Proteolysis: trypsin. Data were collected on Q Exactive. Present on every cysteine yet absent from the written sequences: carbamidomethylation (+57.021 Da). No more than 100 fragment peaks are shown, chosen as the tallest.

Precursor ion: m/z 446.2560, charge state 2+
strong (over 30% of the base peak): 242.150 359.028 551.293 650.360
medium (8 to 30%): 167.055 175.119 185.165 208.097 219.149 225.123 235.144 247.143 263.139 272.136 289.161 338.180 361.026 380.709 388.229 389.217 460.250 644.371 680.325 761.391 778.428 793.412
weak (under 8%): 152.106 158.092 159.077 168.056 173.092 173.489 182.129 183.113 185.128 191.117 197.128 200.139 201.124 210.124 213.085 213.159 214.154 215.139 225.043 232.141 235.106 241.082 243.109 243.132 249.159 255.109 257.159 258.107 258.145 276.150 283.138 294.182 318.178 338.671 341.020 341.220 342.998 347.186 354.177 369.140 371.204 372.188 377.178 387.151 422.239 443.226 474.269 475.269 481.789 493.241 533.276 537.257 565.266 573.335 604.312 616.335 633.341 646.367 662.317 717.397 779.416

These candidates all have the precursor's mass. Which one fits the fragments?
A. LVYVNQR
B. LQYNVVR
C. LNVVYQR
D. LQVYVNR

Answer: D

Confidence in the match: 0.99
What each peak is:
  175.119 y1
  289.161 y2
  388.229 y3
  551.293 y4
  276.150 y4 2+
  650.360 y5
  242.150 b2
  341.220 b3
  717.397 b6
  158.092 y1-NH3
  272.136 y2-NH3
  371.204 y3-NH3
  633.341 y5-NH3
  761.391 y6-NH3
  225.123 b2-NH3
  214.154 a2
  235.144 int(VY-CO)
  263.139 int(VY)
  377.178 int(YVN)